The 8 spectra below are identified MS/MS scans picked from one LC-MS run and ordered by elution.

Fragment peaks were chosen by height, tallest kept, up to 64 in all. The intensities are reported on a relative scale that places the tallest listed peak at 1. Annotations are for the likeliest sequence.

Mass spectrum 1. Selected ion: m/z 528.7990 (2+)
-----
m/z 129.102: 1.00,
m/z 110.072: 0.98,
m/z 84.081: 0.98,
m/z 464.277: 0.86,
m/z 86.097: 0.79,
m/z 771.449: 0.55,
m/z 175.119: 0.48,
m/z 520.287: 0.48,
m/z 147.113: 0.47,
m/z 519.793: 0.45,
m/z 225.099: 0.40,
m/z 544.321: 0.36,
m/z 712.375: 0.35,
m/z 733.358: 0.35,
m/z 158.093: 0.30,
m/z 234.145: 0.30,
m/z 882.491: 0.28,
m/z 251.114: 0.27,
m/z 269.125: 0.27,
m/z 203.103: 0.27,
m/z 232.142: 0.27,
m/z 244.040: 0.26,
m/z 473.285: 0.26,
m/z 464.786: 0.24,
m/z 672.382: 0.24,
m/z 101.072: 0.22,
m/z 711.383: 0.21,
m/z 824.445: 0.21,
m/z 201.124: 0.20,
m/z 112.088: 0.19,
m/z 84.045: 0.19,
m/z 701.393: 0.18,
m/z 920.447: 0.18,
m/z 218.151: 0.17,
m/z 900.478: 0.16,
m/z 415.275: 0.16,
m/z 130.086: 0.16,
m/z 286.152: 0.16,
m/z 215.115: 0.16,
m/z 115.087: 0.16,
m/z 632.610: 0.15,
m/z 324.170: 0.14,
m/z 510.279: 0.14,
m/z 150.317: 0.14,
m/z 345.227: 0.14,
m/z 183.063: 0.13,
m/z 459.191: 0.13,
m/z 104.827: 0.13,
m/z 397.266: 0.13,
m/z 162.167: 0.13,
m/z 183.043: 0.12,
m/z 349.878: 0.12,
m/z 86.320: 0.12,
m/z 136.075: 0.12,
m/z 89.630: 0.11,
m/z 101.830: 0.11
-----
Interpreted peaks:
* 84.045 = immonium E-H2O
* 86.097 = immonium L/I
* 101.072 = immonium Q
* 112.088 = immonium R-NH3
* 158.093 = y1-NH3
* 175.119 = y1
* 215.115 = y2-NH3
* 232.142 = y2
* 269.125 = b2-NH3
* 286.152 = b2
* 345.227 = y3
* 464.277 = y8²⁺
* 473.285 = y4
* 519.793 = precursor-H2O²⁺
* 520.287 = precursor-NH3²⁺
* 544.321 = y5
* 672.382 = y6
* 712.375 = b6
* 771.449 = y7
* 882.491 = b8
Best hit: ERVQAQLGR (prob. 0.99)

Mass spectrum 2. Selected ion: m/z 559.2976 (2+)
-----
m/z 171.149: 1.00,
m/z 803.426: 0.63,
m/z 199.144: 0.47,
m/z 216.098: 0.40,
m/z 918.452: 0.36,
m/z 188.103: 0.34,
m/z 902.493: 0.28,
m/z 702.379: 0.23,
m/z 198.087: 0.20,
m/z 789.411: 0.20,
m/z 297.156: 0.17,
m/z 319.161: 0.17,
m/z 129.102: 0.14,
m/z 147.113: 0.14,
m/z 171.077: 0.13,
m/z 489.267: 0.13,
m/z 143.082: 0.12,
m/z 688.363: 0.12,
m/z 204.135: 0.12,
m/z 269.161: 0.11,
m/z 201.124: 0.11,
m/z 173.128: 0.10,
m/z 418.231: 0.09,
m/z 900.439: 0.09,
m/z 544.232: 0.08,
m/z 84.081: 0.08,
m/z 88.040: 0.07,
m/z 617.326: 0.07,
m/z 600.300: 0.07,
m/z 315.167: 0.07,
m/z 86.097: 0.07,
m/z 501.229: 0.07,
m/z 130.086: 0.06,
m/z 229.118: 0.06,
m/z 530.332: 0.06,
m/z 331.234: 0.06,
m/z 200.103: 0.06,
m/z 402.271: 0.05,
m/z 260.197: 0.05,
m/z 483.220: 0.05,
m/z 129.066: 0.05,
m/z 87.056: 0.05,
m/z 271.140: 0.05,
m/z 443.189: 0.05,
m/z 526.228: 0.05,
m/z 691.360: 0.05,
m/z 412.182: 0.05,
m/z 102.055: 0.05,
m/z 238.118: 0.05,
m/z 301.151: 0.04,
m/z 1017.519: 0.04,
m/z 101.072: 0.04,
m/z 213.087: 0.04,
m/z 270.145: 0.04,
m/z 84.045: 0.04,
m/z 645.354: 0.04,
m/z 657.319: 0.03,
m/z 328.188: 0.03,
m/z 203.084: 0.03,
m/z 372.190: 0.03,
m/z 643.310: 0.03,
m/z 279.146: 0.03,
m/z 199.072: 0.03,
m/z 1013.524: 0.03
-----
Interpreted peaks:
* 84.045 = immonium Q-NH3
* 84.081 = immonium K-NH3
* 86.097 = immonium L/I
* 87.056 = a1
* 88.040 = immonium D
* 101.072 = immonium Q
* 129.102 = y1-H2O
* 130.086 = y1-NH3
* 147.113 = y1
* 188.103 = a2
* 198.087 = b2-H2O
* 199.072 = b2-NH3
* 216.098 = b2
* 260.197 = y2
* 271.140 = internal QAA
* 297.156 = b3-H2O
* 315.167 = b3
* 331.234 = y3
* 402.271 = y4
* 530.332 = y5
* 645.354 = y6
* 702.379 = y7
* 803.426 = y8
* 902.493 = y9
Best hit: NTVTGDQAAIK (prob. 0.99)

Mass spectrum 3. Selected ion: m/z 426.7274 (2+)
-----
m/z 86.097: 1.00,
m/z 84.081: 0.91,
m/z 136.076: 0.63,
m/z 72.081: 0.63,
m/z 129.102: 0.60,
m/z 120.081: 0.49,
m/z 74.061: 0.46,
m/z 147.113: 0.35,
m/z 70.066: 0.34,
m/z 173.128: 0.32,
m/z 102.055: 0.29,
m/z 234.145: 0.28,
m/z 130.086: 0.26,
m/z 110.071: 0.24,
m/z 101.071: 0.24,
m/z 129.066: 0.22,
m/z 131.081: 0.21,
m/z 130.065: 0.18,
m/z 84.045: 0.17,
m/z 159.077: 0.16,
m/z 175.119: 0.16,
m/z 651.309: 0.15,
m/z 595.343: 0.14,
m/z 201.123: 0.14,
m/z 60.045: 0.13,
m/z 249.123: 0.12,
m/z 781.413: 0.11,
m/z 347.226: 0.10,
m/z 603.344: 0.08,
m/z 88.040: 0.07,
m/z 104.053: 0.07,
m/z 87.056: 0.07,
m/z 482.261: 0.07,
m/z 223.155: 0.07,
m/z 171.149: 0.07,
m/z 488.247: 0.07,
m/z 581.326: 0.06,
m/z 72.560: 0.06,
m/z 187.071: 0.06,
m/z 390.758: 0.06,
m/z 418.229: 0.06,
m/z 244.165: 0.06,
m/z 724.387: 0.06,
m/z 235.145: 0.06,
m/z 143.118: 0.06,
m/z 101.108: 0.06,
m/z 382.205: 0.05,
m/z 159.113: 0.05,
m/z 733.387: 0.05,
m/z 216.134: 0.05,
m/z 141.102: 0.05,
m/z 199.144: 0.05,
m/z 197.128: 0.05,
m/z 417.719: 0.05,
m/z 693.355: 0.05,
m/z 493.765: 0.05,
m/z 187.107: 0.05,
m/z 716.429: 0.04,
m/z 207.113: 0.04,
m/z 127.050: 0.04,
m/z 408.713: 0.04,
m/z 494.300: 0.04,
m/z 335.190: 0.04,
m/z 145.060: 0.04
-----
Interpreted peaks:
* 60.045 = immonium S
* 74.061 = immonium T
* 84.045 = immonium E-H2O
* 84.081 = immonium K-NH3
* 86.097 = immonium L/I
* 101.071 = a2
* 101.108 = immonium K
* 102.055 = immonium E
* 120.081 = immonium F
* 129.066 = b2
* 129.102 = y1-H2O
* 130.086 = y1-NH3
* 147.113 = y1
* 216.134 = y2-H2O
* 234.145 = y2
* 347.226 = y3
* 382.205 = y7-H2O²⁺
* 417.719 = precursor-H2O²⁺
* 494.300 = y4
* 595.343 = y5
* 724.387 = y6
* 781.413 = y7
Best hit: AGETFISK (prob. 0.99)

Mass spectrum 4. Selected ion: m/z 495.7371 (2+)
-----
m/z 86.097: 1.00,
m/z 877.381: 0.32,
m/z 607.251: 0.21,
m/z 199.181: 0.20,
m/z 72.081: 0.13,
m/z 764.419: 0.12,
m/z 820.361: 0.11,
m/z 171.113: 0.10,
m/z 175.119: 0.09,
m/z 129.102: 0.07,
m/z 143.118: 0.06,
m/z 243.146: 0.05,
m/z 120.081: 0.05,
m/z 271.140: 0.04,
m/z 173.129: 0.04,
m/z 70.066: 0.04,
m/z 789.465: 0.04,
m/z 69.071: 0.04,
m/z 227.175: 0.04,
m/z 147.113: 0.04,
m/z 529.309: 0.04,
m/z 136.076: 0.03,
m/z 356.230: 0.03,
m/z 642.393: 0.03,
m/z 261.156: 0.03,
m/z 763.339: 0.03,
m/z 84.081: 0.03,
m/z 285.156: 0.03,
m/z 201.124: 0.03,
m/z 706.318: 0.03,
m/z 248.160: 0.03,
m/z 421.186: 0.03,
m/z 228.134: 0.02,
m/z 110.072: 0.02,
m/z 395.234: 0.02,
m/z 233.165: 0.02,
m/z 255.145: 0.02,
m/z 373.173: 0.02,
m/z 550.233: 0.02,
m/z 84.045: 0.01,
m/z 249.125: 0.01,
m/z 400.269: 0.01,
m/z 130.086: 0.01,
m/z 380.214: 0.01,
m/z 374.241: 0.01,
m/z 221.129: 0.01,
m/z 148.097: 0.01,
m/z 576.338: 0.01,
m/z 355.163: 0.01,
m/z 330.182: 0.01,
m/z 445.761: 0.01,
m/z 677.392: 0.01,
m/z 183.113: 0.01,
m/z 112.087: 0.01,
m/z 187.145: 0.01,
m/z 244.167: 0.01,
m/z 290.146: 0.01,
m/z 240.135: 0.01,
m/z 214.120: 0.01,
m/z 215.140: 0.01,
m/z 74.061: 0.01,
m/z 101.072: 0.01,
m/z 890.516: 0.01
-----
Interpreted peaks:
* 72.081 = immonium V
* 84.045 = immonium E-H2O
* 86.097 = immonium L/I
* 112.087 = immonium R-NH3
* 143.118 = a2
* 171.113 = b2
* 175.119 = y1
* 214.120 = internal GGV
* 228.134 = b3
* 271.140 = internal GGGV
* 285.156 = b4
* 290.146 = y2
* 373.173 = y7-H2O²⁺
* 421.186 = y3
* 550.233 = y4
* 607.251 = y5
* 706.318 = y6
* 763.339 = y7
* 820.361 = y8
* 877.381 = y9
Best hit: IGGGVGEMDR (prob. 0.99)

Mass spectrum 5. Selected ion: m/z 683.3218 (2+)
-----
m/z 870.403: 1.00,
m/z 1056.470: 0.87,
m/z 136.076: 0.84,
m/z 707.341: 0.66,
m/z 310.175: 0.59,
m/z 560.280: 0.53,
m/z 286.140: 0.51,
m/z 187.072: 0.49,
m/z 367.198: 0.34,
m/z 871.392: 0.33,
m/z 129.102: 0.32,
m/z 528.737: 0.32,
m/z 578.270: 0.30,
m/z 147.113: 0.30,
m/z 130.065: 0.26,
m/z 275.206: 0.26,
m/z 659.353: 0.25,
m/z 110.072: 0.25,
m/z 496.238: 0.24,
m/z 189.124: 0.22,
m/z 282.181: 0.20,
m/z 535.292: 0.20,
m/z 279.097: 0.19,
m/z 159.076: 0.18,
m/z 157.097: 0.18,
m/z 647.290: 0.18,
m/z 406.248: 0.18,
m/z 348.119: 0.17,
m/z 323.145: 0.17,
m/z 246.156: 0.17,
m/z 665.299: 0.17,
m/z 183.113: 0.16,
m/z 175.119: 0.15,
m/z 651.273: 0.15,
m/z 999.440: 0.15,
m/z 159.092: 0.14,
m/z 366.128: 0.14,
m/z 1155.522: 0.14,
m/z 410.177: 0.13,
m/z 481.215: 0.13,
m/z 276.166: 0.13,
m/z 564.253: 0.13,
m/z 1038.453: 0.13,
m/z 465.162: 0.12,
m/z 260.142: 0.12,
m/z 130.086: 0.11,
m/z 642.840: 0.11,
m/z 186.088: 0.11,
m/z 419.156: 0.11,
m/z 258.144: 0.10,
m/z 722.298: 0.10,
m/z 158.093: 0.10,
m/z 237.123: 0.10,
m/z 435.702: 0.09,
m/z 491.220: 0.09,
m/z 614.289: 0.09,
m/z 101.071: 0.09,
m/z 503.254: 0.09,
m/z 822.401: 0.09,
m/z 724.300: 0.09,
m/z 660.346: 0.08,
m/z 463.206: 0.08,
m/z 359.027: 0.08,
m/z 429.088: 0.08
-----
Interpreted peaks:
* 101.071 = immonium Q
* 129.102 = y1-H2O
* 130.086 = y1-NH3
* 136.076 = immonium Y
* 147.113 = y1
* 157.097 = internal VG
* 159.076 = internal GE-CO
* 183.113 = a2
* 187.072 = internal GE
* 260.142 = internal MK
* 275.206 = y2
* 282.181 = a3
* 286.140 = internal VGE
* 310.175 = b3
* 367.198 = b4
* 406.248 = y3
* 435.702 = y7²⁺
* 465.162 = internal EYGD
* 491.220 = y8-H2O²⁺
* 496.238 = b5
* 528.737 = y9²⁺
* 535.292 = y4
* 578.270 = y10²⁺
* 707.341 = y6
* 870.403 = y7
* 999.440 = y8
* 1038.453 = y9-H2O
* 1056.470 = y9
* 1155.522 = y10
Best hit: [Gln->pyro-Glu]-QVVGEYGDEMKK (prob. 0.99)

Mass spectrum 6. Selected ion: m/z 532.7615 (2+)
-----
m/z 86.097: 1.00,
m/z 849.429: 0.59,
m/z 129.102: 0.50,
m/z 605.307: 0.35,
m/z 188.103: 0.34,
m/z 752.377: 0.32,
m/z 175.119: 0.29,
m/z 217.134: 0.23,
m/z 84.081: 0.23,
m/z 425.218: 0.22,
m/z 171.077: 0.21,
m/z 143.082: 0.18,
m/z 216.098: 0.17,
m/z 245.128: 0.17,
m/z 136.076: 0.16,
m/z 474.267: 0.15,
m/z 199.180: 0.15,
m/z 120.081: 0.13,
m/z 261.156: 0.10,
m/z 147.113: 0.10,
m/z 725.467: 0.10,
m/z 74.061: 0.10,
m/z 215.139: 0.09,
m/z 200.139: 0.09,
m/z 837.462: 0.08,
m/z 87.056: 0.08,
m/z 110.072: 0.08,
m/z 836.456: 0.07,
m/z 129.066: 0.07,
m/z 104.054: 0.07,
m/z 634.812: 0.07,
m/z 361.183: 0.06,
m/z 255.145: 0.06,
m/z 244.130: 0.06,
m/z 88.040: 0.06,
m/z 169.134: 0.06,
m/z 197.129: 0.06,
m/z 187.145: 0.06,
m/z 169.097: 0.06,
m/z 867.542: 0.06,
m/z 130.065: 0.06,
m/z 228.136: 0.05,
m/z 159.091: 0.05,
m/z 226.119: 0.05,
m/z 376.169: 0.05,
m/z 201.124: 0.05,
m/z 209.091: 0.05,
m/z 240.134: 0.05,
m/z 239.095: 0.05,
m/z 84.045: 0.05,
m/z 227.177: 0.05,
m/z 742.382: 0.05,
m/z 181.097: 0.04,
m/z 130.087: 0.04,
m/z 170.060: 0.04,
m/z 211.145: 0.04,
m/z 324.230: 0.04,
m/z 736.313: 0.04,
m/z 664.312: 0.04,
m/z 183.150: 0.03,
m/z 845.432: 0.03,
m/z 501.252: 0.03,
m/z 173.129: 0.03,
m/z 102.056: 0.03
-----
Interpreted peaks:
* 74.061 = immonium T
* 86.097 = immonium L/I
* 87.056 = a1
* 88.040 = immonium D
* 104.054 = immonium M
* 120.081 = immonium F
* 175.119 = y1
* 188.103 = a2
* 216.098 = b2
* 217.134 = internal PF-CO
* 245.128 = internal PF
* 361.183 = y3
* 376.169 = internal PFM
* 425.218 = y7²⁺
* 474.267 = y4
* 605.307 = y5
* 752.377 = y6
* 849.429 = y7
Best hit: NTPFMLADR (prob. 0.99)

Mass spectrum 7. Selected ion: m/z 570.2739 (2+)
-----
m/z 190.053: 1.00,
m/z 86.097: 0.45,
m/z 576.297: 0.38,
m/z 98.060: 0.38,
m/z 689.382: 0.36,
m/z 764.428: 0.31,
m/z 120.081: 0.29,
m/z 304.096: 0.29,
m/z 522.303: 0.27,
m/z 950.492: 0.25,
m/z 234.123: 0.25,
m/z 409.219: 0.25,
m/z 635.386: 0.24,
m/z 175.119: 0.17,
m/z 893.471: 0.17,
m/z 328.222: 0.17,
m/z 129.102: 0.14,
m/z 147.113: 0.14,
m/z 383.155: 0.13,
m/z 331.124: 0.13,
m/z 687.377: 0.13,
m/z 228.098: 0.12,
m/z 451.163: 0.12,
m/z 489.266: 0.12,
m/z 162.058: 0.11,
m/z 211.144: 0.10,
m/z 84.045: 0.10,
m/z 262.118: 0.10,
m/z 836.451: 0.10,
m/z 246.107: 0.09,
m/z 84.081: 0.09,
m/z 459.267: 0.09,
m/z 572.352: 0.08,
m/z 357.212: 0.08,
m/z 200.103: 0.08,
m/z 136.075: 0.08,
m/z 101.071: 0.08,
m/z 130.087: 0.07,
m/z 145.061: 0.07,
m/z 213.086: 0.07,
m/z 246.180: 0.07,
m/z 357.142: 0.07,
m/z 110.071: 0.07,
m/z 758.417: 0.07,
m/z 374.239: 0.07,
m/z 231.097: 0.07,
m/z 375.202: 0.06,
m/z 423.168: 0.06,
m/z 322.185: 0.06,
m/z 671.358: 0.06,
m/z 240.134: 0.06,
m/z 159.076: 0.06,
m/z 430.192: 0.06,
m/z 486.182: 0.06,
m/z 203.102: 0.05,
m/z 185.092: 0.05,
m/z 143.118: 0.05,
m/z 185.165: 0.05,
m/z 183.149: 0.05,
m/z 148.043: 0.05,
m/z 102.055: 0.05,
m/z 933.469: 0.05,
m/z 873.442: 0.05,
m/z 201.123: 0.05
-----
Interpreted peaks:
* 84.045 = immonium Q-NH3
* 84.081 = immonium K-NH3
* 86.097 = immonium L/I
* 101.071 = immonium Q
* 120.081 = immonium F
* 129.102 = y1-H2O
* 130.087 = y1-NH3
* 147.113 = y1
* 162.058 = a1
* 190.053 = b1
* 201.123 = internal IS
* 234.123 = internal NF-CO
* 246.180 = y2
* 262.118 = internal NF
* 304.096 = b2
* 331.124 = internal SDQ
* 357.212 = y3-NH3
* 374.239 = y3
* 375.202 = internal NFI
* 423.168 = a3
* 430.192 = internal SDQV
* 451.163 = b3
* 489.266 = y4
* 576.297 = y5
* 689.382 = y6
* 836.451 = y7
* 933.469 = y8-NH3
* 950.492 = y8
Best hit: [Acetyl]-M[Oxidation]NFISDQVK (prob. 0.99)
Looks chimeric with: SGTEELLSFR (2+, m/z 569.79): b2 145.061, y1 175.119, b3 246.107, y2 322.185, y3 409.219, y4 522.303, y5 635.386, y6 764.428, y7 893.471

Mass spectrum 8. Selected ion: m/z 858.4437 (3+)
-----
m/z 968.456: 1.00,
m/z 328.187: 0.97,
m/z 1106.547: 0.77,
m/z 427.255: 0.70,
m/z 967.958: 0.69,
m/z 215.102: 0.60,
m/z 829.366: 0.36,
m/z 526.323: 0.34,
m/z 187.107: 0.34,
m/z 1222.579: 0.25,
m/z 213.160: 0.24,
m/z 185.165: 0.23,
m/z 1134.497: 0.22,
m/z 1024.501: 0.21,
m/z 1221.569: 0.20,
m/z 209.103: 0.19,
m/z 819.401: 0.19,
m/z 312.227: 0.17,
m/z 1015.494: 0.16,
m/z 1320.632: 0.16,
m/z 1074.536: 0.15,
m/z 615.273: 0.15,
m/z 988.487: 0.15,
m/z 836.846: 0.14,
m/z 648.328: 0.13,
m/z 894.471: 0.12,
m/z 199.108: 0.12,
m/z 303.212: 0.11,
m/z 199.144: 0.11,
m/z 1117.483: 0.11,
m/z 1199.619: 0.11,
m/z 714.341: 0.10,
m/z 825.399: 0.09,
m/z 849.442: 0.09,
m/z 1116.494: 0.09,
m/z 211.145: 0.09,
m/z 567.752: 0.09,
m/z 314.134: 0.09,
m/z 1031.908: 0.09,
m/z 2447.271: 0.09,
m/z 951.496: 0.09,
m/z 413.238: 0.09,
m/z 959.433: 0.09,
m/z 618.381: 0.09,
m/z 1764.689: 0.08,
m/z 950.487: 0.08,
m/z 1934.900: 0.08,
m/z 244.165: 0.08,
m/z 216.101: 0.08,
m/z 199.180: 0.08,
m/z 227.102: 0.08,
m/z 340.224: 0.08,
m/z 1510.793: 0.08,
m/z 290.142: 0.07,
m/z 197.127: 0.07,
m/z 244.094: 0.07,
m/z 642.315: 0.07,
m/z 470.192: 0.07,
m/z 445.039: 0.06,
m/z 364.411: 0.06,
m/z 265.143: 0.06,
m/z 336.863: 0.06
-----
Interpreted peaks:
* 185.165 = internal VL-CO
* 187.107 = a2
* 199.108 = internal PT
* 199.144 = internal VV
* 211.145 = internal IP
* 213.160 = internal VL
* 215.102 = b2
* 303.212 = y2
* 312.227 = internal VLV
* 328.187 = b3
* 427.255 = b4
* 526.323 = b5
* 615.273 = internal PTSSNQ
* 648.328 = y5
* 825.399 = y14²⁺
* 894.471 = y7
* 959.433 = y17-NH3²⁺
* 967.958 = y17²⁺
* 968.456 = y17²⁺ iso1
* 1015.494 = y18-H2O²⁺
* 1024.501 = y18²⁺
* 1106.547 = y9
* 1221.569 = y10
* 1222.579 = y10 iso1
* 1320.632 = y11
* 1934.900 = y17
Best hit: DVLVVIPTSSNQVDPDFVESEKR (prob. 0.99)

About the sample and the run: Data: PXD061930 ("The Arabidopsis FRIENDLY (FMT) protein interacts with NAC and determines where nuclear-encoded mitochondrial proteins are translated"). Derived from Arabidopsis thaliana. Seedlings grown 8 days in liquid medium, labelled 6 h with 100 µM biotin (optionally 1 h cycloheximide pre-treatment); streptavidin purification of biotinylated proteins, on-bead trypsin digestion; EASY-nLC 1000 with Q Exactive Plus. Conditions of this sample: material: seedlings; time: 8 days growth, 6 h biotin labelling; medium: liquid medium; extract: streptavidin-purified biotinylated proteins, on-bead trypsin digest. Digestion protease: trypsin. MS/MS acquired on Q Exactive Plus.